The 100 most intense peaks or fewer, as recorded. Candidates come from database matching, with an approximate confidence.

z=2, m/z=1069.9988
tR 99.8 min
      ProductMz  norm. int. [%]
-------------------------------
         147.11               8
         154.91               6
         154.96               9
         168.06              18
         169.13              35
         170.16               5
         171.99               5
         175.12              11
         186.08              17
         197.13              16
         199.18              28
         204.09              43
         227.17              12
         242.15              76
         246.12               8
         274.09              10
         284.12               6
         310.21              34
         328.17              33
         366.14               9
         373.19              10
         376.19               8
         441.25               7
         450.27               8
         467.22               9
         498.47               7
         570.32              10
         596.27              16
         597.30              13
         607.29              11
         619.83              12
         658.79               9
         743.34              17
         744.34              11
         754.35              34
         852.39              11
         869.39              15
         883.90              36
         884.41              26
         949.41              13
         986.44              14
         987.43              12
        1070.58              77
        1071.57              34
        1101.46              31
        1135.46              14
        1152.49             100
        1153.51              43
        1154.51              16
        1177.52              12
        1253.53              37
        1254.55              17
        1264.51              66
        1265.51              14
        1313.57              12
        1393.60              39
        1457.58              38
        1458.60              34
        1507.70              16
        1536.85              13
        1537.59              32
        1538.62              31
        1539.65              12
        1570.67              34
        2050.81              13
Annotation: y1 147.11 | y5 607.29 | y6 754.35 | y7 869.39 | y10 1152.49 | y11 1253.53 | y13 1457.58 | y14 1570.67 | y16++ 883.90 | y17++ 949.41 | b2 242.15 | b3 373.19 | y10-NH3 1135.46 | y13-CH4SO 1393.60 | internal PAD 284.12 | internal PVL 310.21 | internal MPV 328.17 | internal MPVL 441.25 | y16++ isotope 884.41 | y10 isotope 1153.51 | y10 2nd isotope 1154.51 | y11 isotope 1254.55
Potential peptides:
#1 LQMPVLGM[+15.9949]TPADDFC[+71.0371]QGTK 0.99
Modifications: oxidation on M8 and propionamide on C15; Calculated mass: 2137.9846 Da; Precursor mass error: -0.7 ppm; Intensity explained: 45%; Bonds covered: 10 of 18; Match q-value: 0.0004; Source protein: Dihydropyrimidinase-related protein 4 (DPYSL4, O14531); Residues: 76-94; Taxon: Homo sapiens

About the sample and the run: organism=Homo sapiens. Brain homogenised, sarkosyl-insoluble fraction isolated, FASP digestion with trypsin, C18 desalting; nanoLC (120 min gradient, C18) on Q Exactive, label-free DDA with HCD. Cleaved with trypsin. Note that the data were acquired on Q Exactive HF with HCD fragmentation.